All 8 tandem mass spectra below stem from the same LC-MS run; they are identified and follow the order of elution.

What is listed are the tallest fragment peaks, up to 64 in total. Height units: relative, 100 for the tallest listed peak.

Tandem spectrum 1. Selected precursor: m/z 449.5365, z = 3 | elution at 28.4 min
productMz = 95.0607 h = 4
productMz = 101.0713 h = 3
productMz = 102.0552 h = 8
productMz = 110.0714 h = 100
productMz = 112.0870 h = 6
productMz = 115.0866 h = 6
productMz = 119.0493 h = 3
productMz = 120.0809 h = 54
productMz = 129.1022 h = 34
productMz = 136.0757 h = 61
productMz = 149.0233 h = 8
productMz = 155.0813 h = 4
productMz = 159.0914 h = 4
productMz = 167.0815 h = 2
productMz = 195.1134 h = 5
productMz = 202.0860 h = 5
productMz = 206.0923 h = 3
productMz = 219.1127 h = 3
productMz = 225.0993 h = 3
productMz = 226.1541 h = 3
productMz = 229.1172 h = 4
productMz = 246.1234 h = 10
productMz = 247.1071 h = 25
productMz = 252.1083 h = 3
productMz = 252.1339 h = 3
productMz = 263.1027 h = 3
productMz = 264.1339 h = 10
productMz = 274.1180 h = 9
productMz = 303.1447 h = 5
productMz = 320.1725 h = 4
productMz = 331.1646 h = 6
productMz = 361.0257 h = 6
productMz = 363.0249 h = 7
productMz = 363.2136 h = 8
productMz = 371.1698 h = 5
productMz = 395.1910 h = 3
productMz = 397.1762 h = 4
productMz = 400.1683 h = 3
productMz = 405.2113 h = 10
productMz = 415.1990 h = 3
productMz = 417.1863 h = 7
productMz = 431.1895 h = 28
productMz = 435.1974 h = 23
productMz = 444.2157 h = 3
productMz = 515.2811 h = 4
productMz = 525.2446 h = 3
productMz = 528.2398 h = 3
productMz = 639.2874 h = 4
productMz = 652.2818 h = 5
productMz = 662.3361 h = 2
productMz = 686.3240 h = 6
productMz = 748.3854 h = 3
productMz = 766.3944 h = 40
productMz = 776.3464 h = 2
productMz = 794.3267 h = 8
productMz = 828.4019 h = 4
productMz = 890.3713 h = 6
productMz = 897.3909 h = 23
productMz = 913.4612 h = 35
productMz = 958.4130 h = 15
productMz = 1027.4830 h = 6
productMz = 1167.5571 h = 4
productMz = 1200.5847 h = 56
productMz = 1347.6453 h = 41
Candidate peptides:
1) QYPPGYSHHNF - good
Molecular formula: C63H79N17O17
Calculated monoisotopic mass: 1345.5840 Da
Precursor error: +2.7 ppm
Species: Homo sapiens
Ions assigned:
mz,ion
110.0714,imm(H)
136.0757,imm(Y)
120.0809,imm(F)
431.1895,y7^2+
958.4130,y8
264.1339,a2
274.1180,b2-H2O
417.1863,y3
371.1698,b3-H2O
639.2874,int. PPGYSH
101.0713,a1
252.1339,int. PPG
400.1683,y3-NH3
525.2446,b5-H2O
528.2398,y9^2+
415.1990,int. YPPG
263.1027,y2-NH3

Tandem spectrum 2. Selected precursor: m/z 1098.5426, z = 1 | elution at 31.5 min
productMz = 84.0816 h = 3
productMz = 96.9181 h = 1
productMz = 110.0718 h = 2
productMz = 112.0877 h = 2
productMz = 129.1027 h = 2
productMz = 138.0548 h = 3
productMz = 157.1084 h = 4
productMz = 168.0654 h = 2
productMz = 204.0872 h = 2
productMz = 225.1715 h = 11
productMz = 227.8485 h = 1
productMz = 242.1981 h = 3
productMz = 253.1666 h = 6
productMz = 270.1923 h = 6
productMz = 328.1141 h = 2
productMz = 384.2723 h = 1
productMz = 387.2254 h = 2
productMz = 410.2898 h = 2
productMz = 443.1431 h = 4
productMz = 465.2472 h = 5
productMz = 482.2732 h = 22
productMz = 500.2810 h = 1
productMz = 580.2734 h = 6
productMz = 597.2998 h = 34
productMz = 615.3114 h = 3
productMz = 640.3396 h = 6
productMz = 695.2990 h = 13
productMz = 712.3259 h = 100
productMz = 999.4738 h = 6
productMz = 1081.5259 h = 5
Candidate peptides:
1) RLPDDDPTAV - good
Molecular formula: C46H75N13O18
Calculated monoisotopic mass: 1097.5353 Da
Precursor error: +0.0 ppm
Species: Homo sapiens
Ions assigned:
mz,ion
712.3259,b6
597.2998,b5
482.2732,b4
695.2990,b6-NH3
270.1923,b2
580.2734,b5-NH3
1081.5259,prec-NH3
443.1431,int. PDDD
242.1981,a2
112.0877,imm(R-NH3)
387.2254,y4
328.1141,int. PDD

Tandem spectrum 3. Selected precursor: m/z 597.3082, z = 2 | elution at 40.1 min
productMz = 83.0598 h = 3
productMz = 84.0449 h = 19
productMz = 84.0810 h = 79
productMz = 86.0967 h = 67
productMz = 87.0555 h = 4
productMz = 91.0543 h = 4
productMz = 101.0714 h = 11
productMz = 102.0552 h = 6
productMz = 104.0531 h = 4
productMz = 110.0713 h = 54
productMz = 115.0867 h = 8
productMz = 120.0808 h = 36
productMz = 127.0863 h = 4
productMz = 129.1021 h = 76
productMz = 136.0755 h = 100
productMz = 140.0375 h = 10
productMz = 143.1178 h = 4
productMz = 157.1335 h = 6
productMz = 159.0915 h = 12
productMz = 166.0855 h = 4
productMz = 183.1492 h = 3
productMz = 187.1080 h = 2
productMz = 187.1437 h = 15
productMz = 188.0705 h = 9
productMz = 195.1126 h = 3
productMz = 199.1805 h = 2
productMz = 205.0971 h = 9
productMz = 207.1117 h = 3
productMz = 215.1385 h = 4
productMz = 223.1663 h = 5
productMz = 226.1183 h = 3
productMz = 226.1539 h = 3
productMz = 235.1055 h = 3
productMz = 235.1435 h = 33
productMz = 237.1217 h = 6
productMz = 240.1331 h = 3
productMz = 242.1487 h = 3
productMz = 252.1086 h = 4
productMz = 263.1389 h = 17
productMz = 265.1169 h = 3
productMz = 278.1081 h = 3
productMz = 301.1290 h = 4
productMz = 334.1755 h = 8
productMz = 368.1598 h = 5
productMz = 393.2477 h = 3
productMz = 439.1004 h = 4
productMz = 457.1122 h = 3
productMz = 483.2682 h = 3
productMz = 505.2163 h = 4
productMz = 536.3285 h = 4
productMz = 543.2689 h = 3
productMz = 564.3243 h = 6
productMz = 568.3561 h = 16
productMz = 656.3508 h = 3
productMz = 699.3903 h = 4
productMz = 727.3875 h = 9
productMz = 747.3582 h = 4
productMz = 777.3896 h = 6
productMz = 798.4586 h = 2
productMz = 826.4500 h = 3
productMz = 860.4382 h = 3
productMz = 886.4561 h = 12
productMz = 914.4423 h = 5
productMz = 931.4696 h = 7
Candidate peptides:
1) VYAIKNHYW - firm
Molecular formula: C59H80N14O13
Calculated monoisotopic mass: 1192.6029 Da
Precursor error: -0.9 ppm
Species: Homo sapiens
Ions assigned:
mz,ion
136.0755,imm(Y)
84.0810,imm(K-NH3)
86.0967,imm(L/I)
110.0713,imm(H)
235.1435,a2
263.1389,b2
159.0915,imm(W)
205.0971,y1
334.1755,b3
931.4696,y7
368.1598,y2
914.4423,y7-NH3
252.1086,int. NH
87.0555,imm(N)
301.1290,int. HY
505.2163,y3
747.3582,y5
235.1055,int. YA
826.4500,b7
207.1117,int. YA-CO
860.4382,y6
543.2689,int. KNHY
798.4586,a7

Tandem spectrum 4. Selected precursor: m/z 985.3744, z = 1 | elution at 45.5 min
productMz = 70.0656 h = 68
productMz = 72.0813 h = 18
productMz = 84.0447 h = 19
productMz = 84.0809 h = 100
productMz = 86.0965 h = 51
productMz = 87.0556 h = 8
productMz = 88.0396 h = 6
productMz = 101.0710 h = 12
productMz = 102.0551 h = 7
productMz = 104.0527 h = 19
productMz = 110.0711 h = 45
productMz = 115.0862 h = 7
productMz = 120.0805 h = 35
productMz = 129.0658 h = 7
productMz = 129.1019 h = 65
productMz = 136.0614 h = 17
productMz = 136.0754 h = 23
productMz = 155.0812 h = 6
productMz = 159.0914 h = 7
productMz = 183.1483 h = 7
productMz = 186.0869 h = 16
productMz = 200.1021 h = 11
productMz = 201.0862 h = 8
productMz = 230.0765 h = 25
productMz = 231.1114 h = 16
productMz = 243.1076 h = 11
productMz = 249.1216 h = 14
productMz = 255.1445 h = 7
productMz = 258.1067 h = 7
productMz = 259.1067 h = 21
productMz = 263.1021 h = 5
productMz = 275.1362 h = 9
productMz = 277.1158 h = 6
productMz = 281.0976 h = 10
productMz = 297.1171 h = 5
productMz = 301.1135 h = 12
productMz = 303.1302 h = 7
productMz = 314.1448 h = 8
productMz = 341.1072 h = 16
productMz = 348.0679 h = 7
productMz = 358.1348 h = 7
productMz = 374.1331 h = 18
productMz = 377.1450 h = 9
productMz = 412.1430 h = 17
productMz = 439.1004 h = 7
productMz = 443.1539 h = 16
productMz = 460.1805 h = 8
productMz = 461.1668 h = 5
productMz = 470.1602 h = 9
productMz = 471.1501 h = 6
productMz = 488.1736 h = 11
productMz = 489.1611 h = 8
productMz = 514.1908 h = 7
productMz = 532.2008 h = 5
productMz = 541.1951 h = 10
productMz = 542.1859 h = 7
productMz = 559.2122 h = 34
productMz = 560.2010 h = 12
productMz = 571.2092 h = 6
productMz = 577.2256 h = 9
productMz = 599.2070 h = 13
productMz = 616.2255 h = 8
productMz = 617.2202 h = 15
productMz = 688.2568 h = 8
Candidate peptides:
1) EFDNAGAMM - good
Molecular formula: C40H60N10O15S2
Calculated monoisotopic mass: 984.3681 Da
Precursor error: -1.0 ppm
Ions assigned:
mz,ion
120.0805,imm(F)
559.2122,b5-H2O
104.0527,imm(M)
84.0447,imm(E-H2O)
617.2202,b6-NH3
249.1216,a2
560.2010,b5-NH3
488.1736,b4-H2O
281.0976,y2
577.2256,b5
489.1611,b4-NH3
616.2255,b6-H2O
688.2568,b7-NH3
87.0556,imm(N)
102.0551,a1
88.0396,imm(D)
277.1158,b2

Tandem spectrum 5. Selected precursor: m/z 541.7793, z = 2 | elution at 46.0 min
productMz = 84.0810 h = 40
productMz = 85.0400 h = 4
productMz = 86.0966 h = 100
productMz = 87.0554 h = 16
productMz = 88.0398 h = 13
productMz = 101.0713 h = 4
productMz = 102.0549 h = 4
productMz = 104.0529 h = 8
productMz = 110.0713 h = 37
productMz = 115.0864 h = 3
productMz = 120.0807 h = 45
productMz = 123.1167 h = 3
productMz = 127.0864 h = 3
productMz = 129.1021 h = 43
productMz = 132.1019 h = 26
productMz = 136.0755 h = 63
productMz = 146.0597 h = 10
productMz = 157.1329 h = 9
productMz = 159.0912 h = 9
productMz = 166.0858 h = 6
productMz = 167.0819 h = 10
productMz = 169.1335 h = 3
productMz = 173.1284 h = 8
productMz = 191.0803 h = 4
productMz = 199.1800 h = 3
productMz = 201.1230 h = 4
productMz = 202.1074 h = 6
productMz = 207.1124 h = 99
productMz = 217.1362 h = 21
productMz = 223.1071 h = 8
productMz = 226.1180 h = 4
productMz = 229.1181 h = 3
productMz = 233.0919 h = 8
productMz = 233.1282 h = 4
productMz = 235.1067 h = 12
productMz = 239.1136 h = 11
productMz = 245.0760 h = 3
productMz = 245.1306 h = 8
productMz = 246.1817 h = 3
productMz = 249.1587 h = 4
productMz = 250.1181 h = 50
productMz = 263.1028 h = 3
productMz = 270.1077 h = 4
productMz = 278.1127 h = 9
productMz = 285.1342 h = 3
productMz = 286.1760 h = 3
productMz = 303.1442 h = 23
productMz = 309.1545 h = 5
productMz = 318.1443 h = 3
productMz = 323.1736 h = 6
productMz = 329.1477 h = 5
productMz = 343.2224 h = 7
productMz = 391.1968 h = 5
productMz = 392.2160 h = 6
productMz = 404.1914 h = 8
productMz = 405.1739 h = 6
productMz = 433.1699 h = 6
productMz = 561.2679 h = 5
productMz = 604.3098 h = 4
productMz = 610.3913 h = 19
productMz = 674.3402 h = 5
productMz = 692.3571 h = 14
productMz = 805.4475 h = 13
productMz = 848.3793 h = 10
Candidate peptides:
1) NYLKDGPYI - good
Molecular formula: C51H75N11O15
Calculated monoisotopic mass: 1081.5444 Da
Precursor error: -0.3 ppm
Species: Homo sapiens
Ions assigned:
mz,ion
86.0966,imm(L/I)
136.0755,imm(Y)
250.1181,a2
84.0810,imm(K-NH3)
132.1019,y1
87.0554,a1
692.3571,y6
805.4475,y7
88.0398,imm(D)
278.1127,b2
392.2160,y3
433.1699,int. DGPY
309.1545,b5-NH3^2+
674.3402,y6-H2O
391.1968,b3
270.1077,int. DGP
318.1443,int. GPY

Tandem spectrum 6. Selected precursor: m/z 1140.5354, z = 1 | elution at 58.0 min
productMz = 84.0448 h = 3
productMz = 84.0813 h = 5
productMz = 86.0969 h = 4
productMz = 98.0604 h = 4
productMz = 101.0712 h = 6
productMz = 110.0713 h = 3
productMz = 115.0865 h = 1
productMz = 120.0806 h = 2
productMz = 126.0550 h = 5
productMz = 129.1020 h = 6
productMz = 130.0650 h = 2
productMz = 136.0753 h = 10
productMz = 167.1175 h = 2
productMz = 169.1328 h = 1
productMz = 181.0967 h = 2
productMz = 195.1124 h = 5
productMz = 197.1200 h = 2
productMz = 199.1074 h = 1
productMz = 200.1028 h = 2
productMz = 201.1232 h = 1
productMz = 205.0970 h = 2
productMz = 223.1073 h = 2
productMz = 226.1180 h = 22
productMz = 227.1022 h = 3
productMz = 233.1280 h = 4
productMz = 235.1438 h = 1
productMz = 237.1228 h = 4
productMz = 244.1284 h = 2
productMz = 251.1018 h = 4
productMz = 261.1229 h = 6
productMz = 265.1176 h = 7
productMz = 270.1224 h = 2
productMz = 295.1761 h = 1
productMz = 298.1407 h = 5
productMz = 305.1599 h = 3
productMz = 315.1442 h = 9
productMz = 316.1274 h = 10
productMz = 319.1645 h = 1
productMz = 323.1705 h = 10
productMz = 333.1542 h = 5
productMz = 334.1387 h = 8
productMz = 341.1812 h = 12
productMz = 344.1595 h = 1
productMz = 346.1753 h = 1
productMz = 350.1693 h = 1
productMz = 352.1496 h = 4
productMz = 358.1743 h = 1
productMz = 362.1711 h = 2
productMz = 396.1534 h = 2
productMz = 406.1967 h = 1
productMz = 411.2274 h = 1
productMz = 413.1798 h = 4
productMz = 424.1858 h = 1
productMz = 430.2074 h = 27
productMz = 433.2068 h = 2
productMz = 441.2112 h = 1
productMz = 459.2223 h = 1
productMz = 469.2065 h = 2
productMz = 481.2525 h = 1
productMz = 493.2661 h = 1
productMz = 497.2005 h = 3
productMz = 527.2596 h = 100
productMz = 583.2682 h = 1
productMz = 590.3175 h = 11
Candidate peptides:
1) TYSYVPPQW - firm
Molecular formula: C56H73N11O15
Calculated monoisotopic mass: 1139.5288 Da
Precursor error: -0.6 ppm
Species: Homo sapiens
Ions assigned:
mz,ion
527.2596,y4
430.2074,y3
226.1180,int. PQ
323.1705,int. PPQ
136.0753,imm(Y)
315.1442,y2-H2O
265.1176,b2
101.0712,imm(Q)
195.1124,int. PP
333.1542,y2
237.1228,a2
251.1018,int. YS
352.1496,b3
84.0448,imm(Q-NH3)
497.2005,b4-H2O
223.1073,int. YS-CO
167.1175,int. PP-CO
205.0970,y1
350.1693,int. SYV

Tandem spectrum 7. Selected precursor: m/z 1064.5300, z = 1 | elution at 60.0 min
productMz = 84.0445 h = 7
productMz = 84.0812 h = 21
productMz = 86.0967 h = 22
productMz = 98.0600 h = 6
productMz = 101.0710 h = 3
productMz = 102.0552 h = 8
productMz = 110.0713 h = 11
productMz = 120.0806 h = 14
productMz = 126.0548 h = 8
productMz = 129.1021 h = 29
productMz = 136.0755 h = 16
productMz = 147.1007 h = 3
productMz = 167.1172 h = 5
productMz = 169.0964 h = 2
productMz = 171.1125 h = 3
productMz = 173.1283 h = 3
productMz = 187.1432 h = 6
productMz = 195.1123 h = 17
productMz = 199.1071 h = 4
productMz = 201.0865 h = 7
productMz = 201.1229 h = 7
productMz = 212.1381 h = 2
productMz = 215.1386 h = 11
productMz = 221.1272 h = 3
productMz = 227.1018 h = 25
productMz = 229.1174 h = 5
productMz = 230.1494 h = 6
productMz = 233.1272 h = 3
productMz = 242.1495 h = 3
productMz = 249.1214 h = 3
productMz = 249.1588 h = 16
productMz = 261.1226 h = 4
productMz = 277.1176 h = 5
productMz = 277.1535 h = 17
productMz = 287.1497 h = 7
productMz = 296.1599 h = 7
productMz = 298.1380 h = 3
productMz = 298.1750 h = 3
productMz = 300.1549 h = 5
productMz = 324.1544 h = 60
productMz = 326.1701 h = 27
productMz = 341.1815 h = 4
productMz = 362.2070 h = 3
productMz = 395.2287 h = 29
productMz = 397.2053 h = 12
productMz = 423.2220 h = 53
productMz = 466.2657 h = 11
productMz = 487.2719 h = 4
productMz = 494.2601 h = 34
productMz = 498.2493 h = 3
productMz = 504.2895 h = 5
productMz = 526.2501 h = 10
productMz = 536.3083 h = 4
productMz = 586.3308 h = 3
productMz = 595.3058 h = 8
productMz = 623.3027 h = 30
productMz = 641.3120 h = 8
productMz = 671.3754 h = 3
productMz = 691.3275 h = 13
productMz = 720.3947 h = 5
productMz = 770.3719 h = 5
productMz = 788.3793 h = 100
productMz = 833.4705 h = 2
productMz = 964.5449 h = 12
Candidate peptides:
1) IYPPEVAEF - good
Molecular formula: C52H73N9O15
Calculated monoisotopic mass: 1063.5226 Da
Precursor error: +0.1 ppm
Species: Homo sapiens
Ions assigned:
mz,ion
788.3793,y7
324.1544,int. PPE
423.2220,int. PPEV
494.2601,int. PPEVA
623.3027,int. PPEVAE
326.1701,int. PEV
86.0967,imm(L/I)
277.1535,b2
136.0755,imm(Y)
249.1588,a2
120.0806,imm(F)
691.3275,y6
397.2053,int. PEVA
526.2501,int. PEVAE
102.0552,imm(E)
84.0445,imm(E-H2O)
277.1176,y2-H2O
300.1549,int. EVA
770.3719,y7-H2O

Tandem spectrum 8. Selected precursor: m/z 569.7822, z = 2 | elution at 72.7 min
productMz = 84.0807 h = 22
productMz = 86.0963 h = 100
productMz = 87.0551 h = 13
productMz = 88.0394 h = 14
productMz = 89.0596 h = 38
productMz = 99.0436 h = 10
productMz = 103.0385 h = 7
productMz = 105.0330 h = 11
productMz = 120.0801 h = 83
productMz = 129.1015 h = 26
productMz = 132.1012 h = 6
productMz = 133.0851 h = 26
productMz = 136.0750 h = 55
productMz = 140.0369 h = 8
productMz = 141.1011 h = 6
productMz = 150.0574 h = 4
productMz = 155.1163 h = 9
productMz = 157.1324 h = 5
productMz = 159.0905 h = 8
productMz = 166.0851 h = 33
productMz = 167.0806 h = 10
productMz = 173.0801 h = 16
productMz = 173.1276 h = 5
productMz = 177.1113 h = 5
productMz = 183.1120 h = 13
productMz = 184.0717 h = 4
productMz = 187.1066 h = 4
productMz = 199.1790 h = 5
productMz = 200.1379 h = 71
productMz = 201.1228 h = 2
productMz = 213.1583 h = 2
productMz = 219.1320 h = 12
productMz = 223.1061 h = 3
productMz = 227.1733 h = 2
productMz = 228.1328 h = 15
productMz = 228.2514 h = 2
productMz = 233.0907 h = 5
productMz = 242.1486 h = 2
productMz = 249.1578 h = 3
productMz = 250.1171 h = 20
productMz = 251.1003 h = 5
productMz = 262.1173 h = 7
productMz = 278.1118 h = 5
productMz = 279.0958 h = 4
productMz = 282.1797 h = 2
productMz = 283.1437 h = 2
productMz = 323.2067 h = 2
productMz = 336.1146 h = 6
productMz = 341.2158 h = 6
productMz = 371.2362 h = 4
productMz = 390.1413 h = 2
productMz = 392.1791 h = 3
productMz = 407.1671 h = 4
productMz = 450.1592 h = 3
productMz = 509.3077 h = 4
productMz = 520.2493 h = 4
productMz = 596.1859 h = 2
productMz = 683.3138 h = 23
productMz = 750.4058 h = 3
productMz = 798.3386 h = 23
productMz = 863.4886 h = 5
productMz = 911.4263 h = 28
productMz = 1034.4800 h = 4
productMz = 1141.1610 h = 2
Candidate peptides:
1) NLLDYLREC - firm
Molecular formula: C49H79N13O16S
Calculated monoisotopic mass: 1137.5488 Da
Precursor error: +0.9 ppm
Ions assigned:
mz,ion
86.0963,imm(L/I)
200.1379,a2
136.0750,imm(Y)
911.4263,y7
683.3138,y5
798.3386,y6
228.1328,b2
88.0394,imm(D)
87.0551,a1
341.2158,b3
251.1003,int. DY-CO
199.1790,int. LL-CO
279.0958,int. DY
520.2493,y4
407.1671,y3
392.1791,int. LDY
227.1733,int. LL
390.1413,y3-NH3
323.2067,b3-H2O

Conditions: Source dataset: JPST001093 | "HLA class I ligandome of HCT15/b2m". Species sampled: Homo sapiens. Protease treatment was omitted before the peptides were measured. Acquired on Q Exactive.